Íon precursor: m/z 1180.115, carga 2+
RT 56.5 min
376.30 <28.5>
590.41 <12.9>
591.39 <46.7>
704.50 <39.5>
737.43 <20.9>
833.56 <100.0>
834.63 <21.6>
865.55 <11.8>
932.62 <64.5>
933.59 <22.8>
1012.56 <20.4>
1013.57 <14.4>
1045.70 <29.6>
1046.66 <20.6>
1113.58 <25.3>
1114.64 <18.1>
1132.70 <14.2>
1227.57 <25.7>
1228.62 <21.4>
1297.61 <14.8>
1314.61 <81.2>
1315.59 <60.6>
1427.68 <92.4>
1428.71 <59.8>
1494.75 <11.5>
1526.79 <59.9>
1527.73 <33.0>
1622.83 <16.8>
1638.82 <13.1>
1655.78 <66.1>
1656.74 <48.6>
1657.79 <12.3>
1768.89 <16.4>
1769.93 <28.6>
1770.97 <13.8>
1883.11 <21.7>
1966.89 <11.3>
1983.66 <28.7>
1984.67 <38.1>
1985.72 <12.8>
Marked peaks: 590.41: y5, 737.43: y6, 865.55: y7, 1012.56: y8, 1113.58: y9, 1227.57: y10, 1314.61: y11, 1427.68: y12, 1526.79: y13, 1655.78: y14, 1768.89: y15, 1883.11: y16, 376.30: b1, 591.39: b3, 704.50: b4, 833.56: b5, 932.62: b6, 1045.70: b7, 1132.70: b8, 1494.75: b11, 1622.83: b12, 1769.93: b13, 1297.61: y11-NH3, 1638.82: y14-NH3, 834.63: b5 13C, 933.59: b6 13C, 1013.57: y8 13C, 1046.66: b7 13C, 1228.62: y10 13C, 1315.59: y11 13C, 1428.71: y12 13C, 1527.73: y13 13C, 1656.74: y14 13C, 1770.97: b13 13C
Ranking:
- [iTRAQ8plex]-ATNIEVLSNTFQFTNEAR (confidence 99%)
Mods: an iTRAQ 8-plex tag on the N-terminus; Monoisotopic mass: 2358.2122 Da; Bonds covered: 13 of 17; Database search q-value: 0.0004; Order not fixed by the main ion series: T14-R18

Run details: Organism of origin: Rattus rattus. Sample details: material: INS-1E insulinoma cells; strain: INS-1E. Digestion protease: trypsin. Fragment spectra were generated by CID and measured on LTQ Orbitrap Velos. Low-resolution MS/MS; allow 0.5 m/z on fragment masses.